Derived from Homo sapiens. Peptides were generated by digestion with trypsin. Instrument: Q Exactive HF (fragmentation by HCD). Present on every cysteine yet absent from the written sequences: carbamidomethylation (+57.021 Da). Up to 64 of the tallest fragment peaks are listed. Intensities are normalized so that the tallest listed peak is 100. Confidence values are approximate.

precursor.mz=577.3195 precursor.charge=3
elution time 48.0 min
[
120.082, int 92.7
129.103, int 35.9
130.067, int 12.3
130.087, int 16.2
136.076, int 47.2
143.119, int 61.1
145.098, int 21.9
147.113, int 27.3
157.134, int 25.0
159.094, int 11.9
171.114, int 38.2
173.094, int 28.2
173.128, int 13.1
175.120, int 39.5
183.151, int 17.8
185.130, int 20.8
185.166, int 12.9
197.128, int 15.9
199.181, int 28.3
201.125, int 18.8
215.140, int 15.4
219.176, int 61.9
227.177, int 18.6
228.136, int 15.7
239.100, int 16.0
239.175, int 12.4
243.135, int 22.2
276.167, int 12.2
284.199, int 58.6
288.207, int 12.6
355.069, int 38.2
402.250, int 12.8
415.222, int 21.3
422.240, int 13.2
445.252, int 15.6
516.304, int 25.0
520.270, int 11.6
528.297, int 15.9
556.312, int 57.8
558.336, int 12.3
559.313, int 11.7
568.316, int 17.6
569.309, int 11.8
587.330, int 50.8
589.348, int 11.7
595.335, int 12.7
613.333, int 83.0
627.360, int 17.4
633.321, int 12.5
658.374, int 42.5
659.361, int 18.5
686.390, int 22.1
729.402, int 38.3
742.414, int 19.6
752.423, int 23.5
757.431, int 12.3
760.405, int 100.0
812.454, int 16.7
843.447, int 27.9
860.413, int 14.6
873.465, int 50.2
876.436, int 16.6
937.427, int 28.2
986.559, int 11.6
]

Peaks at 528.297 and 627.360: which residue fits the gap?
Peak-to-peak difference 99.063; matches valine (V), residue mass 99.068.

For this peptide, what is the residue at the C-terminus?
Arginine, symbol R.

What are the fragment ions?
y1 +R 175.12
y4 +GIG 402.25
y6 +AN 587.33
y7 +A 658.37
y8 +A 729.40
y9 +M(+15.99) 876.44
b2 +TA 173.09
b4 +IE 415.22
b5 +I 528.30
b6 +V 627.36
a2 145.10

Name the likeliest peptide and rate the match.
TAIEIVVQM(+15.99)AAANGIGR [confident, 99%]

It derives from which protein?
Phosphoglucomutase-like protein 5 (PGM5, Q15124), residues 74 to 90.

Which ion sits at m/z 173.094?
That peak, m/z 173.094, is b2: the first 2 residues (TA), charge 1+.